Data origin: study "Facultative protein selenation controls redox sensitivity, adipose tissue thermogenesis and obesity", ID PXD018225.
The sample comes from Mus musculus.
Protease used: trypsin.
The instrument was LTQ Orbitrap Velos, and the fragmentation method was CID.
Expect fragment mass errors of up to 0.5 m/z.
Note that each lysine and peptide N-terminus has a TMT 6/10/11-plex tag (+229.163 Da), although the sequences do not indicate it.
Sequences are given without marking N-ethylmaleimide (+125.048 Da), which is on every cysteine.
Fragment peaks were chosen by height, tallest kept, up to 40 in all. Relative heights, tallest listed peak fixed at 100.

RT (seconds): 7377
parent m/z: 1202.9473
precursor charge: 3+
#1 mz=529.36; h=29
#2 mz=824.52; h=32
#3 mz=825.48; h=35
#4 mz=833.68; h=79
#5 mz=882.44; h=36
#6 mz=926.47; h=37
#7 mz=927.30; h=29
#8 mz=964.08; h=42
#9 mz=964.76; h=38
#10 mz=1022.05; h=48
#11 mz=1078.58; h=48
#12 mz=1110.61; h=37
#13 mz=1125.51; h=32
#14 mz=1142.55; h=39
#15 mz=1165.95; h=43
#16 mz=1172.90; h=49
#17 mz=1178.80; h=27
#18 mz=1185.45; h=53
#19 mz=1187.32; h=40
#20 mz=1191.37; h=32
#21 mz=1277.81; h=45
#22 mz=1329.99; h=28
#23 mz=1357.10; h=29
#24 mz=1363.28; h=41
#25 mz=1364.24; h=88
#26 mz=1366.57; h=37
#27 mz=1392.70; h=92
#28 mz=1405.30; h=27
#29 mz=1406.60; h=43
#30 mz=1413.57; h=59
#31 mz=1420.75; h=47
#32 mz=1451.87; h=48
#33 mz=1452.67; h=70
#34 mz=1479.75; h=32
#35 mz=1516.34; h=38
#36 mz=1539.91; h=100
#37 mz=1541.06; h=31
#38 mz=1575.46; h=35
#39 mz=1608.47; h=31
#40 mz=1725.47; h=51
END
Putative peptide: CAPGVVGPTEADIDFDIIRN(deam)DNDTFTVK
Confidence: 70%
Competing matches: CAPGVVGPTEADIDFDIIRNDN(deam)DTFTVK, probability 10%; none of these, probability 20%
Positional isomers that this scan does not fully resolve.
Observed mass: 3605.820 Da
Ion assignments (top candidate): y5 = 824.52, y12²⁺ = 833.68, y14²⁺ = 964.76, y15²⁺ = 1022.05, y16²⁺ = 1078.58, y23²⁺ = 1413.57, y26²⁺ = 1539.91, y27²⁺ = 1575.46, b2 = 529.36, b12 = 1451.87, b21²⁺ = 1277.81, b25²⁺ = 1516.34